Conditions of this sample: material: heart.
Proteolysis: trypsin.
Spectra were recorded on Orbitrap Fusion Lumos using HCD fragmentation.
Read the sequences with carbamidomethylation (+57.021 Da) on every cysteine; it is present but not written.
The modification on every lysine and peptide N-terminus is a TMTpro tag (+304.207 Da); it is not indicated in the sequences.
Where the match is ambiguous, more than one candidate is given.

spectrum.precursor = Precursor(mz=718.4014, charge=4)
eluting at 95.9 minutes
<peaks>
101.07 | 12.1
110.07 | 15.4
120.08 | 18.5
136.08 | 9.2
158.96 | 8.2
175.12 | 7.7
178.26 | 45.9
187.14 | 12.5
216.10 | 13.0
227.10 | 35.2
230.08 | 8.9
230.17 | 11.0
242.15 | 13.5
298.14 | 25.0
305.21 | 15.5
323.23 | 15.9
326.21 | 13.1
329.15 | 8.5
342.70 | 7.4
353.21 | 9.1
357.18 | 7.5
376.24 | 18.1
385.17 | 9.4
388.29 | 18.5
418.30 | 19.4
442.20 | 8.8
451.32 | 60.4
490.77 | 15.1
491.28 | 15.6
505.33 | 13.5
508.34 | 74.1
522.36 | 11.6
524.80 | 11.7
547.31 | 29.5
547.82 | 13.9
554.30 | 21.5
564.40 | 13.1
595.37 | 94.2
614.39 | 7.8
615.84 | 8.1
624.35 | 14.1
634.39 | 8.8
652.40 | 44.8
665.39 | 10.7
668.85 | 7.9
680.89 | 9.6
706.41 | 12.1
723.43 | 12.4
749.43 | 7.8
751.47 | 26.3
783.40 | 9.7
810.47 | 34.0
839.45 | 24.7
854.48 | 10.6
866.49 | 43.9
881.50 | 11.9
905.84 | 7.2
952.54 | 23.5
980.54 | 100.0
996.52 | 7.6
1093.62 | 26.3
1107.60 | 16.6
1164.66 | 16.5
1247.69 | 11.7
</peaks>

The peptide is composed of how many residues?
22 residues.

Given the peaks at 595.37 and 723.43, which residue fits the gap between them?
gap=128.06; residue=glutamine (Q); residue mass=128.06

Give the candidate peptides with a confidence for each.
ISFVDNIATLQLGSPEASQSGK (99%)

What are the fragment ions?
- 101.07: imm. Q
- 120.08: imm. F
- 216.10: internal-SQ
- 227.10: internal-PE
- 230.08: internal-DN
- 242.15: internal-LQ
- 298.14: internal-PEA
- 305.21: intact tag
- 329.15: internal-VDN
- 353.21: y4-H2O++
- 385.17: internal-SPEA
- 418.30: b1
- 451.32: y1
- 505.33: b2
- 508.34: y2
- 554.30: y8++
- 595.37: y3
- 634.39: b3-H2O
- 652.40: b3
- 706.41: y4-NH3
- 723.43: y4
- 751.47: b4
- 810.47: y5
- 866.49: b5
- 881.50: y6
- 952.54: a6
- 980.54: b6
- 1093.62: b7
- 1107.60: y8
- 1164.66: b8
- 1247.69: b9-H2O

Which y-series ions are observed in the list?
y1, y2, y3, y4, y5, y6 and y8.